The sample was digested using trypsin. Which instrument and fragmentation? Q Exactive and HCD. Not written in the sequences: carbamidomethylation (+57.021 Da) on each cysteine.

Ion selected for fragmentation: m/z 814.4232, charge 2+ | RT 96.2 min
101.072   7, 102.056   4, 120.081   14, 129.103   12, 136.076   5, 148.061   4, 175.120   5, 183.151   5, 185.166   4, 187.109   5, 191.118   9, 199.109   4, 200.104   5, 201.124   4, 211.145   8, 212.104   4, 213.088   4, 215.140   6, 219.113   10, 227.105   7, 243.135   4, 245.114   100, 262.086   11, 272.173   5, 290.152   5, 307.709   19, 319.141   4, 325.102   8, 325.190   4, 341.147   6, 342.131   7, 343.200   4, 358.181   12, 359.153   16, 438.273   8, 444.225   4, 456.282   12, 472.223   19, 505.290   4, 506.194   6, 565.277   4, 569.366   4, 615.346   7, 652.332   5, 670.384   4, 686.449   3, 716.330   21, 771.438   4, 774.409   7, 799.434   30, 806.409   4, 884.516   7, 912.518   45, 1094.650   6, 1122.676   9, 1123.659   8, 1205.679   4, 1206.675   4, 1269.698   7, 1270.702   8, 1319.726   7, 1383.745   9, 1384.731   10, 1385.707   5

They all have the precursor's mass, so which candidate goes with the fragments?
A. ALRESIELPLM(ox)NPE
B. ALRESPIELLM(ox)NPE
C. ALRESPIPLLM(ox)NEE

A

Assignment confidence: 0.99
Ions assigned: 102.06: immonium E, 148.06: y1+, 183.15: internal LP-CO, 201.12: internal SI, 211.15: internal LP, 212.10: internal NP, 215.14: internal IE-CO, 227.11: y2-H2O+, 243.14: internal IE, 245.11: y2+, 262.09: internal M(ox)N, 341.15: y3-H2O+, 342.13: y3-NH3+, 358.18: internal PLM(ox), 359.15: y3+, 472.22: internal PLM(ox)N, 505.29: b9++, 506.19: y4+, 652.33: y6-CH4SO+, 670.38: b6+, 716.33: y6+, 771.44: a7+, 799.43: b7+, 912.52: b8+, 1269.70: b11+, 1270.70: b11+ iso1, 1383.75: b12+